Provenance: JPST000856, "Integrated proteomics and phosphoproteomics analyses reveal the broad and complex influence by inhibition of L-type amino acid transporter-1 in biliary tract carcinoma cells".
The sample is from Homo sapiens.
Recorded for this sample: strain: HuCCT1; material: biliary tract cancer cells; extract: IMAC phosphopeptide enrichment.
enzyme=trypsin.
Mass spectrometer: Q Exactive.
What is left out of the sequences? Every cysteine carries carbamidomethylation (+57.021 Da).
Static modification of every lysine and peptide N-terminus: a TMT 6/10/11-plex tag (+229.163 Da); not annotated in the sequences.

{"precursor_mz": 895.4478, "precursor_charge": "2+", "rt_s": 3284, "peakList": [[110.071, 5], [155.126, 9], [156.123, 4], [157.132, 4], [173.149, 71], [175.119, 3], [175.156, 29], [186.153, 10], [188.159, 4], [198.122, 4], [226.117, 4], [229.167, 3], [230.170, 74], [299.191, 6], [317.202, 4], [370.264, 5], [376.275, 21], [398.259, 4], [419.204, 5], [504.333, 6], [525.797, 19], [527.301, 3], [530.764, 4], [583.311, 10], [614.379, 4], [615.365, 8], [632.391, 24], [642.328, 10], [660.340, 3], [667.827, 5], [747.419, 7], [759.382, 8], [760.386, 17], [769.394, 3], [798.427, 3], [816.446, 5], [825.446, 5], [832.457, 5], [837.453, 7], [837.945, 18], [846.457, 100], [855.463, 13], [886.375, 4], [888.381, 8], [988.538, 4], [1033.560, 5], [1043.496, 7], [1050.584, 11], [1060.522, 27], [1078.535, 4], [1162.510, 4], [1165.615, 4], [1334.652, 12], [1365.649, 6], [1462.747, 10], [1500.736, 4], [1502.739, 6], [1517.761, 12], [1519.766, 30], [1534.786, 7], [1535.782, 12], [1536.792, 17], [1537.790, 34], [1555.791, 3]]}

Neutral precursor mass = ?
Using (m/z − 1.00728) × 2, the mass is 1788.881 Da.

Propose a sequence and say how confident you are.
S[+79.9663]VEDRFDQQK
Match probability: 99%

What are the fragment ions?
846.46 [precursor-H3PO4 2+] | 230.17 [tag ion] | 1060.52 [b7-H3PO4] | 632.39 [y3] | 376.28 [y1] | 525.80 [y6 2+] | 1050.58 [y6] | 642.33 [b4-H3PO4] | 583.31 [y7 2+] | 615.37 [y3-NH3] | 747.42 [y4] | 504.33 [y2] | 419.20 [int. DRF] | 1033.56 [y6-NH3] | 1165.62 [y7] | 398.26 [b2-H3PO4] | 614.38 [y3-H2O] | 530.76 [b7-H3PO4 2+] | 527.30 [b3-H3PO4] | 798.43 [b5-H3PO4]

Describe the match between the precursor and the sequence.
The calculated m/z is 895.4479, so the error is -0.2 ppm.

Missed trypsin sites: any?
The number of missed sites is 1: after R5.